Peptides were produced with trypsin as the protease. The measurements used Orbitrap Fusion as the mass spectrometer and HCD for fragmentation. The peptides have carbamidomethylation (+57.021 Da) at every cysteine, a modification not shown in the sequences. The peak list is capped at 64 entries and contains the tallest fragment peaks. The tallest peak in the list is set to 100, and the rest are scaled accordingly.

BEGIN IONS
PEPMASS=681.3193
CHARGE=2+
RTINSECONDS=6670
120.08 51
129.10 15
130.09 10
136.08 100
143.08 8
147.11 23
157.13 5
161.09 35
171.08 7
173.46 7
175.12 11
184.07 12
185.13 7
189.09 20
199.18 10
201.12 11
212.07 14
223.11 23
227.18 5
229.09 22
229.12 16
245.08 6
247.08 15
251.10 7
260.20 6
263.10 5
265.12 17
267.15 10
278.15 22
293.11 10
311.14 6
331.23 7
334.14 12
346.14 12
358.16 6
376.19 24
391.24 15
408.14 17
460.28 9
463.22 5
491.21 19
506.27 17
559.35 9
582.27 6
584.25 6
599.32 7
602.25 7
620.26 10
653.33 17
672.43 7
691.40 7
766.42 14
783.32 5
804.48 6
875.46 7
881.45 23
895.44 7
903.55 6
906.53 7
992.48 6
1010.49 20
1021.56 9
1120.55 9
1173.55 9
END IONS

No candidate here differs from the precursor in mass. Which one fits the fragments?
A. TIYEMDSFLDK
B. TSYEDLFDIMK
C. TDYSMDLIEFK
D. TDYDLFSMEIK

B; TSYEDLFDIMK. The b and y ion matches total 1 for A, 10 for B, 1 for C and 2 for D.

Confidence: 0.99
Interpreted peaks: 120.08 -> F immonium, 129.10 -> y1-18, 130.09 -> y1-17, 136.08 -> Y immonium, 147.11 -> y1, 161.09 -> a2, 171.08 -> b2-18, 189.09 -> b2, 201.12 -> int(DL-28), 223.11 -> int(SY-28), 229.12 -> int(DL), 245.08 -> int(ED), 251.10 -> int(SY), 263.10 -> int(FD), 265.12 -> int(YE-28), 278.15 -> y2, 293.11 -> int(YE), 334.14 -> b3-18, 358.16 -> int(EDL), 376.19 -> int(DLF), 391.24 -> y3, 408.14 -> int(YED), 491.21 -> int(DLFD), 506.27 -> y4, 653.33 -> y5, 766.42 -> y6, 881.45 -> y7, 992.48 -> y8-18, 1010.49 -> y8, 1173.55 -> y9
Looks chimeric with: NNLDSFLVEAIK (2+), giving 229.09 -> b2, 260.20 -> y2, 331.23 -> y3, 460.28 -> y4, 559.35 -> y5, 672.43 -> y6, 906.53 -> y8, 1021.56 -> y9